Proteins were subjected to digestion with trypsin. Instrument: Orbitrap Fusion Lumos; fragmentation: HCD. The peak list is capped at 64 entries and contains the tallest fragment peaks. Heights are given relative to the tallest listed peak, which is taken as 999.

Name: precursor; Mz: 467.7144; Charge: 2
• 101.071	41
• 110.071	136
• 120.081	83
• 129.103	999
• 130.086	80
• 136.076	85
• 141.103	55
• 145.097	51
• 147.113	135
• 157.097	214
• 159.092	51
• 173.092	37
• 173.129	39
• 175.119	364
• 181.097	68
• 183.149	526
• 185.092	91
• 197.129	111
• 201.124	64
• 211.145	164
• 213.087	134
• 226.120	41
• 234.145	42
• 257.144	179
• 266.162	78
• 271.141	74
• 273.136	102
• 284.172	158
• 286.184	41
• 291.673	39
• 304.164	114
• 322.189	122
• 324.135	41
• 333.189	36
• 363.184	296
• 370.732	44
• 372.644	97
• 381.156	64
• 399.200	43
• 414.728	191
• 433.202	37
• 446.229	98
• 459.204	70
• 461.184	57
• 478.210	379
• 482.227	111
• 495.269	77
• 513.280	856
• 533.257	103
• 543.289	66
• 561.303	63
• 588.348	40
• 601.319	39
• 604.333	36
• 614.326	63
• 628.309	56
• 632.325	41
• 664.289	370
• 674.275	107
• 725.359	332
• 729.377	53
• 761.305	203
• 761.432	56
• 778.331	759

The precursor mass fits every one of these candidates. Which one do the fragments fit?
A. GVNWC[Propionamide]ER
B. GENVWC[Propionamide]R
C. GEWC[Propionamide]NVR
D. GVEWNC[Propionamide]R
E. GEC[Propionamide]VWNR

Option A: GVNWC[Propionamide]ER.

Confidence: probable
Fragment matches:
* 129.103 = a2
* 778.331 = y5
* 478.210 = y3
* 664.289 = y4
* 175.119 = y1
* 157.097 = b2
* 761.305 = y5-NH3
* 304.164 = y2
* 271.141 = b3
* 459.204 = precursor-NH3++
* 381.156 = y5-NH3++
* 461.184 = y3-NH3
* 159.092 = imm(W)
* 324.135 = y4-NH3++